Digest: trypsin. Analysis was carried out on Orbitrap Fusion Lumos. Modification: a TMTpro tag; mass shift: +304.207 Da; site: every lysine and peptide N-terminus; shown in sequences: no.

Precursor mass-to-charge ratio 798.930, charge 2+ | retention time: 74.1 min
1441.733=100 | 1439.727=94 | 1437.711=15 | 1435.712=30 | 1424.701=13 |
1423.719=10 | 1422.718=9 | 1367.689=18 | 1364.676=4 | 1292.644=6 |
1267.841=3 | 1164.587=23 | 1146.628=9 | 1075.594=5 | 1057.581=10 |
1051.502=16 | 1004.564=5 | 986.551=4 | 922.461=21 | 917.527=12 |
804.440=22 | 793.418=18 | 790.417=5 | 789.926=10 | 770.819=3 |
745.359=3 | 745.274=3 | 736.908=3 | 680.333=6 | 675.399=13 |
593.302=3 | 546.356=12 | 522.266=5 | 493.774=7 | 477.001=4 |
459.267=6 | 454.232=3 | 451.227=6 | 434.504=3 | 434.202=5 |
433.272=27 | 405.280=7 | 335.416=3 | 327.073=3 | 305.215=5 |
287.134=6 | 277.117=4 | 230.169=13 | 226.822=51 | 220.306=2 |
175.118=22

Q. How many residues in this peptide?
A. 11 residues.

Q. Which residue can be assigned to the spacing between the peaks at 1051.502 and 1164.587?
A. The gap comes to 113.085. The residue that fits is leucine or isoleucine (L/I), residue mass 113.084.

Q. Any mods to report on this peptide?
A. The answer is no.

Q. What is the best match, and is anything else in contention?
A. QIEEISAAFER
How sure: 0.99

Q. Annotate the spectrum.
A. {"433.272": "b1", "1164.587": "y10", "175.118": "y1", "804.440": "b4", "922.461": "y8", "793.418": "y7", "1051.502": "y9", "675.399": "b3", "546.356": "b2", "917.527": "b5", "789.926": "precursor-H2O++", "1057.581": "b7-H2O", "1146.628": "b8", "405.280": "a1", "287.134": "y2-NH3", "680.333": "y6", "451.227": "y3", "434.202": "y3-NH3", "790.417": "precursor-NH3++", "305.215": "tag ion", "522.266": "y4", "1075.594": "b7", "1004.564": "b6", "277.117": "int FE", "986.551": "b6-H2O", "593.302": "y5"}

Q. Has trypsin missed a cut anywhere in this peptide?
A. Zero missed sites.

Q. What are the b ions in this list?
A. b1, b2, b3, b4, b5, b6, b7 and b8.

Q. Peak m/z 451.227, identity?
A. The ion y3 accounts for m/z 451.227: the last 3 residues (FER), charge 1+.

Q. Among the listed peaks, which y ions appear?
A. y1, y3, y4, y5, y6, y7, y8, y9 and y10.